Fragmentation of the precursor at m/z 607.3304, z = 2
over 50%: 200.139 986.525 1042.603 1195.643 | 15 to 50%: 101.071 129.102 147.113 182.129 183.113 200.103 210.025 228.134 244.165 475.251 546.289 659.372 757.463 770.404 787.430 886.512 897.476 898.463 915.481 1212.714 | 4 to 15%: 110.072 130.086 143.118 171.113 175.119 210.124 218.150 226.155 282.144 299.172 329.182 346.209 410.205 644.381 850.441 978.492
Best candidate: QVAQQLAEQAK
Match confidence: firm, 99%
Close rivals: none
Modifications: none; Elemental formula: C51H88N16O18; Precursor error: -0.0 ppm; Bond coverage: 9 of 10; Species: Acanthamoeba castellanii; Neutral mass: 1212.646 Da; Order not fixed by the main ion series: Q1-V2
Peak identities: 101.071 [a1], 129.102 [y1-H2O], 130.086 [y1-NH3], 143.118 [int(VA-CO)], 147.113 [y1], 171.113 [int(VA)], 200.103 [int(AQ)], 200.139 [a2], 210.124 [b2-H2O], 218.150 [y2], 228.134 [b2], 282.144 [b3-NH3], 299.172 [b3], 329.182 [y3-NH3], 346.209 [y3], 410.205 [b4-NH3], 475.251 [y4], 546.289 [y5], 659.372 [y6], 770.404 [y7-NH3], 787.430 [y7], 850.441 [b8-H2O], 897.476 [y8-H2O], 898.463 [y8-NH3], 915.481 [y8], 978.492 [b9-H2O], 986.525 [y9]

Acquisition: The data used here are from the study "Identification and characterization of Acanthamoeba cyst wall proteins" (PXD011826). The sample is from Acanthamoeba castellanii str. Neff. Experimental condition: strain: Neff; material: purified mature cyst walls. Digestion was done with trypsin.